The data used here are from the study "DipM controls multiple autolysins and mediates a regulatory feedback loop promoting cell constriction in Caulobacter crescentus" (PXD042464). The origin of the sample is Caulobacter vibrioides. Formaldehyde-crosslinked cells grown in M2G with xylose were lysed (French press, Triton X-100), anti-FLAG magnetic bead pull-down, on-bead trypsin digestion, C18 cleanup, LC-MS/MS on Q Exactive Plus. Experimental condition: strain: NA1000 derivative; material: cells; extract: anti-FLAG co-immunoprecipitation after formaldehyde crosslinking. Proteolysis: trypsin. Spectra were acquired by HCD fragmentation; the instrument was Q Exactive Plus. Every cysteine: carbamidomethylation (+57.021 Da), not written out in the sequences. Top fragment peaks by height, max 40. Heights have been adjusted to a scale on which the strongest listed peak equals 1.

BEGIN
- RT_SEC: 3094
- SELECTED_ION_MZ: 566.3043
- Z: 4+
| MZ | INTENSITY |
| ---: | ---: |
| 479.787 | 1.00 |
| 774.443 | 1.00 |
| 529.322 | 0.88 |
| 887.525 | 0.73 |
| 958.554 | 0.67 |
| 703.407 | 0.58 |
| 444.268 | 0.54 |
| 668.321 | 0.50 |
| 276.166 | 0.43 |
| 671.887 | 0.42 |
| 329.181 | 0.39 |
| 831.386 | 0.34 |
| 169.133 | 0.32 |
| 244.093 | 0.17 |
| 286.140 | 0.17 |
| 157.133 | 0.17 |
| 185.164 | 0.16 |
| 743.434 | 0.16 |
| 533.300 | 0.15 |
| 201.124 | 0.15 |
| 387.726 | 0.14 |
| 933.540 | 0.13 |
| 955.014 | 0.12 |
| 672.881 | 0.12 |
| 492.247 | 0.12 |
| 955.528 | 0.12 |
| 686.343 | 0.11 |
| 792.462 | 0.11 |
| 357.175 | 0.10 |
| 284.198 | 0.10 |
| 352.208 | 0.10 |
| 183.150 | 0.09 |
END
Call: EDIKEAYAGDIVALAGLKETR
Assignment confidence: 90%
Explained intensity: 84% | Protein match: Elongation factor G (fusA, B8H414) | Residues: 364-384 | Observed mass: 2261.188 Da
Explained peaks: 244.09: int AGD; 276.17: y2+; 284.20: int IVA; 286.14: int GDI; 329.18: int KEA; 352.21: y6++; 357.18: int AGDI; 387.73: y7++; 444.27: y8++; 479.79: y9++; 492.25: int KEAY; 529.32: y10++; 533.30: y4+; 668.32: b6-H2O+; 671.89: y13++; 686.34: b6+; 703.41: y6+; 774.44: y7+; 831.39: b7-H2O+; 887.53: y8+; 958.55: y9+